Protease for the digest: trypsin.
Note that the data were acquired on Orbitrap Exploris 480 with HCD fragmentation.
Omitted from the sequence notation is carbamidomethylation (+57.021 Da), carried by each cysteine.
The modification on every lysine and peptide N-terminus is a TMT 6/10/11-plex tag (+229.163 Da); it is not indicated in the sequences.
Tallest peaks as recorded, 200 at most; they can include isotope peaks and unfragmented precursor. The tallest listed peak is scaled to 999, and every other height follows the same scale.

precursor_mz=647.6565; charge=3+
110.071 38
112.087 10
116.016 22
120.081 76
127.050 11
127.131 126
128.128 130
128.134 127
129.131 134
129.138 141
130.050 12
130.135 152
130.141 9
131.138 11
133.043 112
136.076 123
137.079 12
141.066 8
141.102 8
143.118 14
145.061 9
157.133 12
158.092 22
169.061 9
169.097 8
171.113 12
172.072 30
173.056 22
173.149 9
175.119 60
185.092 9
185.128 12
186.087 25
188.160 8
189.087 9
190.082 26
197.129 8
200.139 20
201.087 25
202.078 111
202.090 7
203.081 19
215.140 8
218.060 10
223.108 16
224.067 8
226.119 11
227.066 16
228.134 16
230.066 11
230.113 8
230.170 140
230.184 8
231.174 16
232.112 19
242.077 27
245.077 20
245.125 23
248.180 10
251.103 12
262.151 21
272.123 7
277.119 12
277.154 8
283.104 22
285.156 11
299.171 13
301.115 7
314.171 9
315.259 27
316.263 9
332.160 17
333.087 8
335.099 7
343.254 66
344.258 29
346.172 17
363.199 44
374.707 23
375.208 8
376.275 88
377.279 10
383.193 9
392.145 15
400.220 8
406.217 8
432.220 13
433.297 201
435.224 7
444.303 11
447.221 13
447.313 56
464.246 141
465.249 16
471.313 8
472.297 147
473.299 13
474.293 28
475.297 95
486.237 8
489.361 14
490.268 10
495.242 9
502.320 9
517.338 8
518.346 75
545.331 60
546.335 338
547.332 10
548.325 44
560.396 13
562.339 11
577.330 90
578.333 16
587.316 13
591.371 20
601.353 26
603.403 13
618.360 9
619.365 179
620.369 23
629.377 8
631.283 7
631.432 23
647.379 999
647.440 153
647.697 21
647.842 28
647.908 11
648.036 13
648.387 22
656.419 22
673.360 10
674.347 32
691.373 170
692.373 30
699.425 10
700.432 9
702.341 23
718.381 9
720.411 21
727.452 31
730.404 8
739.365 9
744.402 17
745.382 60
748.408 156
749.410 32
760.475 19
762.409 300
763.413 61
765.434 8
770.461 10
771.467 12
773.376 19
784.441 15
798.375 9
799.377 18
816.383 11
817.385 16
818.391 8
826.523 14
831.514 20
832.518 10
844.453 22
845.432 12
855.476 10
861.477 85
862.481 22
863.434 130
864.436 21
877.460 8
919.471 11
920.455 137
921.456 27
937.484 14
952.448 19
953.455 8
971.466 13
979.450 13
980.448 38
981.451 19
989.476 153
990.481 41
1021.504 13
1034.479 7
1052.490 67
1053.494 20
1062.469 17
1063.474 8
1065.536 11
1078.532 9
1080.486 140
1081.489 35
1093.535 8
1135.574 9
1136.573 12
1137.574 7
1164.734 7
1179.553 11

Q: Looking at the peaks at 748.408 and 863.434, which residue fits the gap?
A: The gap comes to 115.026. The residue that fits is asparagine (N) with deamidation, residue mass 115.027.

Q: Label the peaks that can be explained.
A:
y1 +R 175.119
y2 +S 262.151
y3 +T 363.199
y4 +T 464.246
y5 +L 577.330
y6 +N 691.373
y7 +A 762.409
y8 +V 861.477
y9 +C 1021.504
y10 +G 1078.532
b1 +I 343.254
b2 +E 472.297
b3 +F 619.365
b4 +E 748.408
b5 +N(+0.98) 863.434
b6 +G 920.455
b7 +C 1080.486
b8 +V 1179.553
y1-NH3 158.092
y2-NH3 245.125
y3-NH3 346.172
y4-NH3 447.221
y6-H2O 673.360
y6-NH3 674.347
y7-H2O 744.402
y7-NH3 745.382
y8-NH3 844.453
b3-H2O 601.353
b4-H2O 730.404
b7-H2O 1062.469
a1 315.259
a2 444.303
a3 591.371
a4 720.411
a7 1052.490
int VA-CO 143.118
int N(+0.98)G-CO 145.061
int VA 171.113
int N(+0.98)G 173.056
int AN 186.087
int TS 189.087
int LT-H2O 197.129
int NL-CO 200.139
int LT 215.140
int GC 218.060
int EN(+0.98)-H2O 227.066
int NL 228.134
int EN(+0.98) 245.077
int EF 277.119
int VAN 285.156
int ANL 299.171
int N(+0.98)GC 333.087
int FEN(+0.98) 392.145
int ANLT 400.220
imm. R-NH3 112.087
imm. F 120.081
imm. C(cam) 133.043
intact tag 230.170
reporter ion 127.131
reporter ion 128.128
reporter ion 128.134
reporter ion 129.131
reporter ion 129.138
reporter ion 130.135
reporter ion 130.141
reporter ion 131.138
intact tag isotope 231.174
a1 isotope 316.263
b1 isotope 344.258
y4 isotope 465.249
b2 isotope 473.299
y5 isotope 578.333
b3 isotope 620.369
y6 isotope 692.373
b4 isotope 749.410
y7 isotope 763.413
y8 isotope 862.481
b5 isotope 864.436
b6 isotope 921.456
a7 isotope 1053.494
b7-H2O isotope 1063.474
b7 isotope 1081.489

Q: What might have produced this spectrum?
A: IEFEN(+0.98)GCVANLTTSR [confident]

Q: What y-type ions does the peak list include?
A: y1, y2, y3, y4, y5, y6, y7, y8, y9 and y10.

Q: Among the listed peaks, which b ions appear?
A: b1, b2, b3, b4, b5, b6, b7 and b8.

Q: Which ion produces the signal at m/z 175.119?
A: The ion y1 accounts for m/z 175.119: the last residue (R), charge 1+.

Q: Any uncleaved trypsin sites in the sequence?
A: Zero.